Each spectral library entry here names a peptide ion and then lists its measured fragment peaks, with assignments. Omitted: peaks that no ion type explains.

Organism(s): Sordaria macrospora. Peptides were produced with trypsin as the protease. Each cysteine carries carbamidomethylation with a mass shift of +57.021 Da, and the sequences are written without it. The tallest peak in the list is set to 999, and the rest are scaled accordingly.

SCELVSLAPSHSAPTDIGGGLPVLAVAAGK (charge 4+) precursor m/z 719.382
248.070	81	b2
275.170	23	y3
310.212	45	LPV internal
314.135	25	PTD internal
346.207	60	y4
377.113	126	b3
381.249	58	PVLA internal
445.278	48	y5
462.202	26	a4
480.218	36	PSHSA internal
480.316	28	PVLAV internal
490.196	109	b4
516.315	75	y6
551.354	44	PVLAVA internal
589.264	49	b5
629.399	174	y7
728.463	40	y8
771.363	24	b7-H2O
825.519	999	y9
842.408	33	b8-H2O
860.414	36	b8
1052.641	25	y12
1109.660	57	y13
1652.769	27	b16
Estimated probability: 0.99

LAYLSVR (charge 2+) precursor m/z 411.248
60.045	15	imm(S)
72.081	70	imm(V)
86.097	999	imm(L/I)
136.076	310	imm(Y)
157.134	342	a2
175.119	100	y1
185.128	201	b2
187.108	19	SV internal
207.113	23	AY-CO internal
235.108	11	AY internal
249.159	84	YL-CO internal
274.187	19	y2
277.155	26	YL internal
344.193	26	y3-NH3
348.193	26	b3
361.219	217	y3
474.304	207	y4
637.366	280	y5
708.402	118	y6
Estimated probability: 0.99

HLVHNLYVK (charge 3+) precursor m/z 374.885
84.081	713	imm(K-NH3)
86.097	301	imm(L/I)
87.056	221	imm(N)
110.072	999	imm(H)
129.102	546	y1-H2O
130.086	358	y1-NH3
136.076	399	imm(Y)
147.113	457	y1
223.155	82	a2
244.143	183	b4++
246.182	137	y2
251.150	325	b2
277.152	59	LY internal
301.163	486	b5++
332.208	238	b3-H2O
350.218	220	b3
357.706	324	b6++
391.195	81	NLY internal
409.242	120	y3
487.276	95	b4
601.314	89	b5
636.370	91	y5
Estimated probability: 0.99

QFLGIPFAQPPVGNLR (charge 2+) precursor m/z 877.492
143.118	15	LG-CO internal
171.113	16	LG internal
217.134	15	PF-CO internal
245.128	17	PF internal
248.139	47	a2
258.123	19	b2-H2O
276.134	46	b2
316.166	12	PFA internal
318.180	19	FLG internal
371.208	18	b3-H2O
372.191	82	b3-NH3
389.218	41	b3
428.229	61	b4-H2O
429.213	72	b4-NH3
444.224	34	PFAQ internal
446.240	82	b4
459.263	12	y4
531.327	42	a5
541.315	27	b5-H2O
559.324	24	b5
598.333	24	y11++
735.415	29	y7-NH3
752.440	211	y7
868.489	22	p-H2O++
880.502	39	y8
951.537	41	y9
1098.600	19	y10
1178.627	23	b11-H2O
1195.654	999	y11
1308.752	21	y12
1365.761	83	y13
1478.843	39	y14
Estimated probability: 0.99